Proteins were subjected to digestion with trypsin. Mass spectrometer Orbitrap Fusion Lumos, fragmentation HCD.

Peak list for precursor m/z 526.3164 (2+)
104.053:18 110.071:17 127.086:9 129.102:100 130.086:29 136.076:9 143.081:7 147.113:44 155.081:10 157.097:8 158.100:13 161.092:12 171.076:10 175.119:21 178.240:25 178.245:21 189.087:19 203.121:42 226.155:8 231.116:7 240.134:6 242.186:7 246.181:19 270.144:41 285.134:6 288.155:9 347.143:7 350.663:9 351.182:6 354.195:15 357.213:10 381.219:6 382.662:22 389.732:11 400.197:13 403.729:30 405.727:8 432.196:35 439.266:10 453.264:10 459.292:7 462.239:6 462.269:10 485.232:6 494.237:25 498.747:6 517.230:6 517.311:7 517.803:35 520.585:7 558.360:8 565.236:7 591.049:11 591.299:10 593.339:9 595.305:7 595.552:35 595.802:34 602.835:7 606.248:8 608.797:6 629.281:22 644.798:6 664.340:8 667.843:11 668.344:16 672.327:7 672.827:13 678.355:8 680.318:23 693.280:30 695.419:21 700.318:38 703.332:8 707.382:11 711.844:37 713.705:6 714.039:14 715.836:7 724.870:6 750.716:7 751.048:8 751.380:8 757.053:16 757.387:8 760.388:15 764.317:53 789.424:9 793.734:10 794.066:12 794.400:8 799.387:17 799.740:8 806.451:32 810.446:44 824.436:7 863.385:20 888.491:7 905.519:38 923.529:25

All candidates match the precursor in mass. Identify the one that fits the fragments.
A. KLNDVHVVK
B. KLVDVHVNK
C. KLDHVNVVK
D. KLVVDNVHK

Option C. Count of matched b and y ions: 13 for A, 8 for B, 18 for C and 8 for D.

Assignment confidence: 99%
Annotated peaks: [(110.07, "imm(H)"), (129.10, "y1-H2O+"), (130.09, "y1-NH3+"), (147.11, "y1+"), (242.19, "b2+"), (246.18, "y2+"), (354.20, "b6++"), (357.21, "b3+"), (403.73, "b7++"), (405.73, "y7++"), (453.26, "b8++"), (459.29, "y4+"), (462.27, "y8++"), (517.31, "precursor-H2O++"), (517.80, "precursor-NH3++"), (558.36, "y5+"), (593.34, "b5+"), (695.42, "y6+"), (707.38, "b6+"), (789.42, "b7-NH3+"), (806.45, "b7+"), (810.45, "y7+"), (888.49, "b8-NH3+"), (905.52, "b8+"), (923.53, "y8+")]
Probable co-eluting peptide: STVASM(ox)M(ox)HR (2+), giving y1+ 175.12, b2+ 189.09, b3+ 288.16, y4+ 606.25, y5+ 693.28, y6+ 764.32, y7+ 863.39